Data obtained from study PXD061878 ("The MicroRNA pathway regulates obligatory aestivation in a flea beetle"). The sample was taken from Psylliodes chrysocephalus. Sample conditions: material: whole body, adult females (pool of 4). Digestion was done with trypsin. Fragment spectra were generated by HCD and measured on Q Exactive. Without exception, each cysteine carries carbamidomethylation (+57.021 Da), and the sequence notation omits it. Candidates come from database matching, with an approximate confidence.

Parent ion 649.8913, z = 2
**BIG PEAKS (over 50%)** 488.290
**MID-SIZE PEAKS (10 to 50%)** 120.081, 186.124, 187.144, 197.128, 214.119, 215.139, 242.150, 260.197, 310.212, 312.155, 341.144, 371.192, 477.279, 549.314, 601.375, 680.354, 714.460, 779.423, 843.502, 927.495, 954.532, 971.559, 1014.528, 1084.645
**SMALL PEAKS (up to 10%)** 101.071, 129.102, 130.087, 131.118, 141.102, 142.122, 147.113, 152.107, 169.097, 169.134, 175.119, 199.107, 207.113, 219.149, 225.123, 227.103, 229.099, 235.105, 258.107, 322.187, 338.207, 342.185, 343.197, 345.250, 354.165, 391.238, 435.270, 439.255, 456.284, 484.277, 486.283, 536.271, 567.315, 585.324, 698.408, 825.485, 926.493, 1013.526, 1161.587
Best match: LTLQELIPMLK
Match confidence: very strong
Mods: none
Theoretical neutral mass: 1297.7679 Da
Precursor mass error: +0.1 ppm
Bonds covered: 9 of 10
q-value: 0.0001
Protein: Uncharacterized protein (PSYICH_LOCUS5919, A0A9P0CR85)
Taxon: Psylliodes chrysocephalus
Peak labels: imm(Q) 101.071, y1-H2O 129.102, y1-NH3 130.087, y1 147.113, a2 187.144, b2-H2O 197.128, b2 215.139, PM internal 229.099, LQ internal 242.150, QE internal 258.107, y2 260.197, b3-H2O 310.212, IPM internal 342.185, TLQ internal 343.197, LQE internal 371.192, y3 391.238, b4-NH3 439.255, b4 456.284, y8-H2O(2+) 477.279, LQEL internal 484.277, y8(2+) 486.283, y4 488.290, b5-H2O 567.315, b5 585.324, y5 601.375, b6 698.408, y6 714.460, y7-H2O 825.485, y7 843.502, y8-NH3 954.532, y8 971.559, y9 1084.645
Another precursor seems to contribute: NVSGSPENFSFVMNIFR, charge 3, m/z 648.98; its peaks: y1 175.119, b2 214.119, y2 322.187, y3 435.270, y4 549.314, y5 680.354, y6 779.423, y7 926.493, y8 1013.526